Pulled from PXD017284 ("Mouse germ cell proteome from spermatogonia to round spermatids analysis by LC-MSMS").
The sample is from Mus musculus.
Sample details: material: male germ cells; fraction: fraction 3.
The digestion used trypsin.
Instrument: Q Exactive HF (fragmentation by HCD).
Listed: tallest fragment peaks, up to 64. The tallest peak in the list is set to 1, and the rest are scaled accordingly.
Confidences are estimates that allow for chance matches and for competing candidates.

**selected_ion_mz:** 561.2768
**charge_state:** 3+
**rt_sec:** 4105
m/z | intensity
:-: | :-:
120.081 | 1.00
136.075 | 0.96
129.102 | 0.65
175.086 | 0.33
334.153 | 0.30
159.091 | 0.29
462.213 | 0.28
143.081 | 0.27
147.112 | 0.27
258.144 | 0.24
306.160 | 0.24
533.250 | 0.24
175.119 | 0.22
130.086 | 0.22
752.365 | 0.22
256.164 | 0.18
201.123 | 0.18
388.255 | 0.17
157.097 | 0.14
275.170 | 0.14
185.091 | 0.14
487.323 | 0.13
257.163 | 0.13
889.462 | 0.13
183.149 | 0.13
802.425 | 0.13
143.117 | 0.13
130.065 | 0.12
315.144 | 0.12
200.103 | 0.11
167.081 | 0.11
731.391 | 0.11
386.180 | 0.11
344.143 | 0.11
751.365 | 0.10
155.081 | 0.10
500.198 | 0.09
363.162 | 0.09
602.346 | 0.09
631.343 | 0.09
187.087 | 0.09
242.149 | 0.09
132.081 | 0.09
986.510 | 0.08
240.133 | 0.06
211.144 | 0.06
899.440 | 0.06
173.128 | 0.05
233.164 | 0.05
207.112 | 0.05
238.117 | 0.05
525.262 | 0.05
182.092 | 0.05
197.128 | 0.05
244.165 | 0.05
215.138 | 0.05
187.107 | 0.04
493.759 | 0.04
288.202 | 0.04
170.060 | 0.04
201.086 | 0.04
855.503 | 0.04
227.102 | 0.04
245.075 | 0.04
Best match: FWQAYPSAEDVLQK (confident, 99%)
Elemental formula: C79H112N18O23
Precursor mass error: -3.7 ppm
Intensity explained: 68%
Source protein: Ubiquitin-like modifier-activating enzyme 6 (Uba6, Q8C7R4)
Location: 659-672
Species: Mus musculus
Interpreted peaks: 120.08 (Imm-F) | 129.10 (y1-H2O) | 130.09 (y1-NH3) | 136.08 (Imm-Y) | 147.11 (y1) | 157.10 (int PS-CO) | 159.09 (Imm-W) | 167.08 (int PS-H2O) | 185.09 (int PS) | 200.10 (int QA) | 201.09 (int AE) | 242.15 (int LQ) | 244.17 (y4 2+) | 245.08 (int ED) | 258.14 (y2-NH3) | 275.17 (y2) | 306.16 (a2) | 315.14 (int WQ) | 334.15 (b2) | 344.14 (int EDV) | 386.18 (int WQA) | 388.26 (y3) | 462.21 (b3) | 487.32 (y4) | 493.76 (y9 2+) | 500.20 (int PSAED) | 533.25 (b4) | 602.35 (y5) | 731.39 (y6) | 802.43 (y7) | 889.46 (y8) | 986.51 (y9)